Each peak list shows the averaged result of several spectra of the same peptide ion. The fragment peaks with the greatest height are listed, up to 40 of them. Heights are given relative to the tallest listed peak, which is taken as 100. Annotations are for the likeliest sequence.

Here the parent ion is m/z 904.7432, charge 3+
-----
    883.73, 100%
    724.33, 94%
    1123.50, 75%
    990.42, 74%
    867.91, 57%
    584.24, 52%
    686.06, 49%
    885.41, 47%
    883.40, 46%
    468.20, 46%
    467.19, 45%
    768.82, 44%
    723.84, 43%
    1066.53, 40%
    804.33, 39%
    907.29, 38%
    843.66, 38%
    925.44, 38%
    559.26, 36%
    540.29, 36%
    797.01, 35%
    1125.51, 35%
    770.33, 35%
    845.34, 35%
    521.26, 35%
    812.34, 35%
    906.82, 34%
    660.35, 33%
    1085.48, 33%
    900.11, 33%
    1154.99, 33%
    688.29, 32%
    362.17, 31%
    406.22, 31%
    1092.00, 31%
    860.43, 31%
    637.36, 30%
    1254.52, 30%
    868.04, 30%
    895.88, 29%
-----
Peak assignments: 812.34: y6 | 925.44: y7 | 723.84: y12(2+) | 867.91: y15(2+) | 1123.50: y20(2+) | 467.19: b5 | 885.41: b18-18(2+) | 883.40: precursor-64(3+) | 883.73: precursor-64(3+) 13C
Rank 1: ANSGHPGLPM(ox)GC(cam)APMGHVLYDEVMR
Reliability: toss-up, 55%
Next best: something else [toss-up, 45%]

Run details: The biological source of the sample is Zea mays. Fragmented by CID.